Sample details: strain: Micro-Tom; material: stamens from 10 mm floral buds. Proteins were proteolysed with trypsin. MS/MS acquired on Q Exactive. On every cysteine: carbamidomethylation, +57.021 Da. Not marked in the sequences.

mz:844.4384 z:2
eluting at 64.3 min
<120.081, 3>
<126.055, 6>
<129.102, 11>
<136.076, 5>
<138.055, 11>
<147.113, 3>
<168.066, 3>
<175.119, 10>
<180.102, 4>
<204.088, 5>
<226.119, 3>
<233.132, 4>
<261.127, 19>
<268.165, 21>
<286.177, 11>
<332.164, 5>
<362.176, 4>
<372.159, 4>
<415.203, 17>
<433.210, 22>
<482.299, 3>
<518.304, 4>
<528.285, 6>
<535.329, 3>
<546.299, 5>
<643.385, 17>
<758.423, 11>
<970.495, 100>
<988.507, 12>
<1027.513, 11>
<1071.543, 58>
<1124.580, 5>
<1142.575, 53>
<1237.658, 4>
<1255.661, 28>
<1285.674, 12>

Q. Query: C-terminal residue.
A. R, arginine.

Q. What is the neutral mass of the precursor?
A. 1686.862 Da, obtained as 2 × (m/z − 1.00728).

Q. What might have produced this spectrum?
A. ATLM(ox)LATPDDVAAVQR
Confidence: almost certain
Alternatives: none

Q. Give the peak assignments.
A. 175.119 -> y1, 233.132 -> internal LM(ox)-CO, 261.127 -> internal LM(ox), 268.165 -> b3-H2O, 286.177 -> b3, 332.164 -> internal M(ox)LA, 362.176 -> internal TLM(ox), 415.203 -> b4-H2O, 433.210 -> b4, 482.299 -> b5-CH4SO, 518.304 -> a5, 528.285 -> b5-H2O, 546.299 -> b5, 643.385 -> y6, 758.423 -> y7, 970.495 -> y9, 1071.543 -> y10, 1124.580 -> y11-H2O, 1142.575 -> y11, 1237.658 -> y12-H2O, 1255.661 -> y12

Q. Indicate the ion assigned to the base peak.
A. For m/z 970.495, the assignment is y9: the last 9 residues (PDDVAAVQR), charge 1+.

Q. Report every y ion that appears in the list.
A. y1, y6, y7, y9, y10, y11 and y12.

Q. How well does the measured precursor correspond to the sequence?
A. Calculated m/z 844.4378 implies an error of +0.7 ppm.

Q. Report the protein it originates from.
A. ER membrane protein complex subunit 1 (A0A3Q7HWY2), residues 464 to 479.